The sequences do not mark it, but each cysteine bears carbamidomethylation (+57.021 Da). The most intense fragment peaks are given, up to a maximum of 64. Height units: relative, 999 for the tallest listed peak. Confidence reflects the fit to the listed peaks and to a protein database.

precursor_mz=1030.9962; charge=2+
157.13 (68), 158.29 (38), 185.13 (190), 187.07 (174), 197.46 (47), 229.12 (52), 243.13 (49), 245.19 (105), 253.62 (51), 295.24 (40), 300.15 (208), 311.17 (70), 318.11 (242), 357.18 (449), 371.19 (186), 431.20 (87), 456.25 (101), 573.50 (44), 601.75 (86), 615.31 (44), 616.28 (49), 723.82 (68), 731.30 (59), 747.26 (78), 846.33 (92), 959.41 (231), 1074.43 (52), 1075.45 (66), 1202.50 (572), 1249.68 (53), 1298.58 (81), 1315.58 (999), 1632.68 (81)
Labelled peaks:
y2 245.19
b2 229.12
b3 357.18
b4 456.25
b5 616.28
b6 731.30
b7 846.33
b8 959.41
b9 1074.43
b10 1202.50
b11 1315.58
b14 1632.68
b11-NH3 1298.58
internal-LA-CO 157.13
internal-LA 185.13
internal-GE 187.07
internal-EL 243.13
internal-GEL 300.15
internal-MGE 318.11
internal-GELA 371.19
internal-LMGE 431.20
Putative IDs:
#1 VEQVCDDLDQLMGELALL: confident
Modifications: only the fixed ones | Calculated mass: 2059.9806 Da | Error: -1.3 ppm | Matched intensity: 86% | Protein match: Vinculin (NEMVEDRAFT_v1g245872, A7SKI3) | Taxon: Nematostella vectensis | Precursor neutral mass: 2059.978 Da | Order taken from the database: V1-E2, M12-E14, L15-A16

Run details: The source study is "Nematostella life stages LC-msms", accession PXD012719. Origin (species): Nematostella vectensis. Eggs dejellied with cysteine; lysis in 8 M urea/ammonium bicarbonate, DTT/iodoacetamide, trypsin digestion, C18 StageTip desalting; nanoUHPLC 180-min gradient on 50 cm PepMap C18, Q Exactive Plus, data-dependent top-15 HCD. The protease here was trypsin. Fragment m/z values are singly charged equivalents where a charge could be assigned, and as recorded otherwise.